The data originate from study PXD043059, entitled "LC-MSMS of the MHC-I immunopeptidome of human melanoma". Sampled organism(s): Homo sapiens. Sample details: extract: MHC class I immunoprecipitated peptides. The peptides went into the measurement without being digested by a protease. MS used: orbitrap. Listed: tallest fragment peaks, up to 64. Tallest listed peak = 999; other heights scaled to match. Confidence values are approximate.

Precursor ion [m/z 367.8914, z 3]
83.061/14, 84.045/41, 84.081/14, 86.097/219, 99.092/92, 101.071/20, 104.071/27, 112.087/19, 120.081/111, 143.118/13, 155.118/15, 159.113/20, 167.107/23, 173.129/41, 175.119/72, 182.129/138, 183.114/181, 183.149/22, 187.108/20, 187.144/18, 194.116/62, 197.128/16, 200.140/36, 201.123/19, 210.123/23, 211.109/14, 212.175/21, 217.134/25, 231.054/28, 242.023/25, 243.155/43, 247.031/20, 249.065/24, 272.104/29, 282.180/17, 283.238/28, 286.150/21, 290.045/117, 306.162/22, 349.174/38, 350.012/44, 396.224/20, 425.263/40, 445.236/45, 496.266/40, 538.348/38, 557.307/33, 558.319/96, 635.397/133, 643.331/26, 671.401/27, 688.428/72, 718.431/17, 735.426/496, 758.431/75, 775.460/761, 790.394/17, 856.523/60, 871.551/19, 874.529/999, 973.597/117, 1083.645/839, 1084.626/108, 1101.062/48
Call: QVVSLIRMR
Estimated confidence: very high
Alternative assignments: nothing close
Modified residues: none
Calculated monoisotopic mass: 1100.6488 Da
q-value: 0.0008
Protein match: Calpain-1 catalytic subunit (CAPN1, P07384)
Neutral mass: 1100.652 Da
Explained peaks:
83.061/14 = ?, 84.045/41 = immonium Q-NH3, 84.081/14 = ?, 86.097/219 = immonium L/I, 99.092/92 = ?, 101.071/20 = a1, 104.071/27 = ?, 112.087/19 = immonium R-NH3, 120.081/111 = ?, 143.118/13 = ?, 155.118/15 = ?, 159.113/20 = int VS-CO, 167.107/23 = ?, 173.129/41 = int SL-CO, 175.119/72 = y1, 182.129/138 = ?, 183.114/181 = int SL-H2O, 183.149/22 = ?, 187.108/20 = int VS, 187.144/18 = ?, 194.116/62 = ?, 197.128/16 = ?, 200.140/36 = a2, 201.123/19 = int SL, 210.123/23 = b2-H2O, 211.109/14 = b2-NH3, 212.175/21 = ?, 217.134/25 = ?, 231.054/28 = ?, 242.023/25 = ?, 243.155/43 = ?, 247.031/20 = ?, 249.065/24 = ?, 272.104/29 = ?, 282.180/17 = ?, 283.238/28 = ?, 286.150/21 = ?, 290.045/117 = ?, 306.162/22 = y2, 349.174/38 = ?, 350.012/44 = ?, 396.224/20 = b4-H2O, 425.263/40 = ?, 445.236/45 = y3-NH3, 496.266/40 = ?, 538.348/38 = ?, 557.307/33 = ?, 558.319/96 = y4-NH3, 635.397/133 = ?, 643.331/26 = ?, 671.401/27 = y5-NH3, 688.428/72 = y5, 718.431/17 = ?, 735.426/496 = ?, 758.431/75 = y6-NH3, 775.460/761 = y6, 790.394/17 = ?, 856.523/60 = y7-H2O, 871.551/19 = ?, 874.529/999 = y7, 973.597/117 = y8, 1083.645/839 = ?, 1084.626/108 = ?, 1101.062/48 = ?